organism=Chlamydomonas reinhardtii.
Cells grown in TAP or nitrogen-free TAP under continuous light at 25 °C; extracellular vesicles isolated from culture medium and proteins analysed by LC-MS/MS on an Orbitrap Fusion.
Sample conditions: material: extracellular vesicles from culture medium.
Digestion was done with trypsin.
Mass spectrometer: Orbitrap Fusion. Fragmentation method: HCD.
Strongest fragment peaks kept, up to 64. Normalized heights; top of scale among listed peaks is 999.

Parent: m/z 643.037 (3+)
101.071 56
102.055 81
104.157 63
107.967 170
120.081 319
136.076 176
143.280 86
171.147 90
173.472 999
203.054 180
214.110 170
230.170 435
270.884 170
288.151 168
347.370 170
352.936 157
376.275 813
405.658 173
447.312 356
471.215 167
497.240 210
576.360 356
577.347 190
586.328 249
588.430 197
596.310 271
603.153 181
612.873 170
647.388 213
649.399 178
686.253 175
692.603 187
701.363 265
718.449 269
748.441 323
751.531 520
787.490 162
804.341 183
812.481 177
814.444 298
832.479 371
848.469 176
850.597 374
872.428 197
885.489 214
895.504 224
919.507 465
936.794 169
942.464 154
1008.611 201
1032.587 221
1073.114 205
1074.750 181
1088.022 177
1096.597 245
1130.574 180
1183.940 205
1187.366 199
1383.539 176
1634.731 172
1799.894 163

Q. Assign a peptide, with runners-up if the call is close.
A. [TMT6plex]-FAALSEALFTAEAK[TMT6plex]
Posterior probability: 99%

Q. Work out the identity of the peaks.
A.
| m/z | ion |
|---|---|
| 376.28 | y1 |
| 447.31 | y2 |
| 576.36 | y3 |
| 647.39 | y4 |
| 748.44 | y5 |
| 895.50 | y6 |
| 1008.61 | y7 |
| 848.47 | b6 |
| 919.51 | b7 |
| 1032.59 | b8 |
| 102.06 | immonium E |
| 120.08 | immonium F |
| 230.17 | tag ion |

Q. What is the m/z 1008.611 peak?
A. The peak at m/z 1008.611 belongs to y7, i.e. the last 7 residues (LFTAEAK), charge 1+.

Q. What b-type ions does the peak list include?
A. b6, b7 and b8.

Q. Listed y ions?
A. y1, y2, y3, y4, y5, y6 and y7.